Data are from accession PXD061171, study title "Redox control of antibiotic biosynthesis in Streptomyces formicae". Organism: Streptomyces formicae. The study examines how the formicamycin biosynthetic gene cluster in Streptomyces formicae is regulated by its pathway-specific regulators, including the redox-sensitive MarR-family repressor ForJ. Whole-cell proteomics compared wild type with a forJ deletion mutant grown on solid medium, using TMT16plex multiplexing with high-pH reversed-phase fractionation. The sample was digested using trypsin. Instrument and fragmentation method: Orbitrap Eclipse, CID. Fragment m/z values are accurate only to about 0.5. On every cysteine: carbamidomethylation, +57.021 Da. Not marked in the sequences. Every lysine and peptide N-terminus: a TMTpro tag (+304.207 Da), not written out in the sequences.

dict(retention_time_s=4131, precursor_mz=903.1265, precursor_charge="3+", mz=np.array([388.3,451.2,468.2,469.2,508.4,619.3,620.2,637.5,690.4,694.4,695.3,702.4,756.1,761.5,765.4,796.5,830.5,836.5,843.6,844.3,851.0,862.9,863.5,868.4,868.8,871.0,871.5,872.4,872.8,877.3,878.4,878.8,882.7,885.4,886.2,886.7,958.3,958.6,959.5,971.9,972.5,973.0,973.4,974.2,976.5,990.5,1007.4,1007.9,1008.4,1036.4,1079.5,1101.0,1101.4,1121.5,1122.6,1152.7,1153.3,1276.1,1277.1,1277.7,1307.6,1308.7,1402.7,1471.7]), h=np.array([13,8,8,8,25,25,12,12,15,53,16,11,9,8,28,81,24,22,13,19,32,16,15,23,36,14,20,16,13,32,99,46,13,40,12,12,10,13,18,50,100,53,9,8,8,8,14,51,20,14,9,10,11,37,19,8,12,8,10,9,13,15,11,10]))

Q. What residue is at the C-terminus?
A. The residue is glycine (G).

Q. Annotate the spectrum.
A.
- y2 +KG, 508.4
- y3 +E, 637.5
- y4 +G, 694.4
- y5 +A, 765.4
- y6 +A, 836.5
- y9 +TGQ, 1122.6
- b5, 702.4
- b6 +Q, 830.5
- b8 +GA, 958.6
- b9 +Y, 1121.5
- b10 +W, 1307.6
- b16++, 971.9
- b17++ +A, 1007.9
- b19++ +GE, 1101.0
- b14-H2O++, 863.5
- y10++ or y3-H2O, 619.3
- y4 iso1, 695.3

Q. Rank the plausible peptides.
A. GPGSVQGAYWYDTGQAAGEKG
Confidence: almost certain

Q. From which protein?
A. Uncharacterized protein (KY5_0722c, A0A291Q1W8), residues 343 to 363.

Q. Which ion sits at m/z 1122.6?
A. The signal at m/z 1122.6 is annotated y9: the last 9 residues (TGQAAGEKG), charge 1+.

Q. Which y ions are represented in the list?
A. y2, y3, y4, y5, y6 and y9.

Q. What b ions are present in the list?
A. b5, b6, b8, b9, b10, b16, b17 and b19.